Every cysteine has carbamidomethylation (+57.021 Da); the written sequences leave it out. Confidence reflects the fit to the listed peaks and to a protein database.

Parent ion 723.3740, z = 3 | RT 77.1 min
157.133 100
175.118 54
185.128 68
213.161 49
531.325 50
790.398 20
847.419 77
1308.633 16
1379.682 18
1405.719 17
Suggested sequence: LAAGEPLHAAYNLGSGDGLSVR (confidence 90%)
Theoretical neutral mass: 2167.1022 Da
Bonds covered: 7 of 21
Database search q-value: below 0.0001
Precursor neutral mass: 2167.100 Da
Stretches of unproven order: L1-A2, A3-H8, A10-L13, S15-D17, G18-V21
Fragment matches: 157.133 a2, 847.419 y9, 185.128 b2, 175.118 y1, 531.325 y5, 790.398 y8, 1379.682 y14, 1308.633 y13

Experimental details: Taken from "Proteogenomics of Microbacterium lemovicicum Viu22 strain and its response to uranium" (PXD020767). The sample under study is from Microbacterium sp. LEw-1055. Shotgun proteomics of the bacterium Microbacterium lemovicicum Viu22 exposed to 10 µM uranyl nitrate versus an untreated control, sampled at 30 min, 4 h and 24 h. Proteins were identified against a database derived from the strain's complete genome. Sample conditions: strain: Viu22. Peptides were produced with trypsin as the protease. The instrument was Q Exactive HF.